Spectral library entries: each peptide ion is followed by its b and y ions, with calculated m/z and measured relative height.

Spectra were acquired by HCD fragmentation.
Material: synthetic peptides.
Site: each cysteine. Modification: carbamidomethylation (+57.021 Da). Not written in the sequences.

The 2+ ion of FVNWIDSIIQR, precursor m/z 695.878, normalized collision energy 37
175.119 = 25 [y1]
247.144 = 31 [b2]
303.178 = 11 [y2]
361.187 = 29 [b3]
416.262 = 15 [y3]
529.346 = 8 [y4]
547.266 = 4 [b4]
616.378 = 84 [y5]
731.405 = 100 [y6]
844.489 = 94 [y7]
1030.568 = 39 [y8]
1144.611 = 55 [y9]
1243.679 = 2 [y10]

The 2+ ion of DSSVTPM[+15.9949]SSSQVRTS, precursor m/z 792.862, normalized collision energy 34
203.066 = 9 [b2]
290.098 = 15 [b3]
363.199 = 17 [y3]
389.167 = 11 [b4]
462.267 = 7 [y4]
490.214 = 21 [b5]
499.732 = 4 [y9++]
548.259 = 86 [y10++]
590.326 = 7 [y5]
598.782 = 19 [y11++]
677.358 = 15 [y6]
764.390 = 21 [y7]
851.422 = 43 [y8]
998.457 = 12 [y9]
1095.510 = 100 [y10]
1196.558 = 26 [y11]
1295.626 = 2 [y12]

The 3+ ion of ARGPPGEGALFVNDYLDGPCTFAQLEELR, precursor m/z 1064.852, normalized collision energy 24
175.119 = 45 [y1]
228.146 = 20 [b2]
288.203 = 40 [y2]
397.201 = 10 [b9++]
417.246 = 50 [y3]
453.743 = 20 [b10++]
527.277 = 30 [b11++]
546.288 = 55 [y4]
576.812 = 30 [b12++]
659.372 = 70 [y5]
665.337 = 20 [b7]
682.337 = 95 [y11++]
691.347 = 65 [b14++]
710.848 = 50 [y12++]
768.362 = 10 [y13++]
772.878 = 45 [b15++]
787.431 = 45 [y6]
793.395 = 35 [b9]
824.904 = 10 [y14++]
829.420 = 20 [b16++]
858.468 = 90 [y7]
886.934 = 25 [b17++]
906.479 = 85 [b10]
1005.536 = 80 [y8]
1020.970 = 10 [y17++]
1053.548 = 70 [b11]
1094.510 = 15 [b21++]
1106.584 = 45 [y9]
1152.616 = 55 [b12]
1168.044 = 10 [b22++]
1266.615 = 20 [y10]
1363.667 = 70 [y11]
1381.686 = 25 [b14]
1420.689 = 100 [y12]
1535.716 = 80 [y13]
1544.749 = 20 [b15]
1648.800 = 20 [y14]
1657.833 = 25 [b16]
1772.860 = 30 [b17]
1829.882 = 25 [b18]

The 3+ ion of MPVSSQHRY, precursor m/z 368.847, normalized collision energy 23
338.182 = 1 [y2]
389.186 = 8 [y6++]
438.720 = 15 [y7++]
475.241 = 4 [y3]
487.246 = 100 [y8++]
603.300 = 1 [y4]
690.332 = 2 [y5]
777.364 = 19 [y6]
876.432 = 3 [y7]

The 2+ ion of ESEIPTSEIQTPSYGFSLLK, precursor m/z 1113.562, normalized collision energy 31
147.113 = 5 [y1]
217.082 = 10 [b2]
260.197 = 7 [y2]
346.124 = 74 [b3]
373.281 = 3 [y3]
459.209 = 9 [b4]
460.313 = 10 [y4]
556.261 = 1 [b5]
607.381 = 4 [y5]
657.309 = 5 [b6]
664.403 = 16 [y6]
744.341 = 3 [b7]
827.466 = 9 [y7]
873.384 = 6 [b8]
884.462 = 26 [y16++]
914.498 = 4 [y8]
941.004 = 3 [y17++]
986.468 = 3 [b9]
1011.551 = 100 [y9]
1112.599 = 46 [y10]
1215.574 = 2 [b11]
1240.657 = 29 [y11]
1353.741 = 22 [y12]
1482.784 = 10 [y13]
1569.816 = 13 [y14]
1670.864 = 5 [y15]
1767.916 = 49 [y16]

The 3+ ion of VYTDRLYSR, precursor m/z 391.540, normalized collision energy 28
175.119 = 3 [y1]
262.151 = 1 [y2]
263.139 = 2 [b2]
347.703 = 11 [y5++]
405.217 = 4 [y6++]
425.214 = 2 [y3]
455.741 = 81 [y7++]
456.235 = 32 [b7++]
537.272 = 100 [y8++]

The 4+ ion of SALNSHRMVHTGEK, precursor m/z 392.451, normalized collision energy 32
147.113 = 46 [y1]
159.076 = 58 [b2]
276.155 = 8 [y2]
286.145 = 6 [y5++]
333.177 = 37 [y3]
386.203 = 5 [b4]
394.533 = 9 [y10+++]
432.547 = 13 [y11+++]
434.225 = 58 [y4]
470.242 = 11 [y12+++]
479.250 = 9 [y8++]
547.780 = 19 [y9++]
571.283 = 22 [y5]
591.296 = 65 [y10++]
648.317 = 100 [y11++]
670.352 = 5 [y6]
704.859 = 6 [y12++]
801.392 = 10 [y7]

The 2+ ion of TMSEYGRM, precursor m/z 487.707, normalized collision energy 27
150.058 = 4 [y1]
233.095 = 17 [b2]
320.127 = 3 [b3]
363.181 = 6 [y3]
437.183 = 1 [y7++]
526.244 = 16 [y4]
655.287 = 10 [y5]
742.319 = 100 [y6]
873.359 = 4 [y7]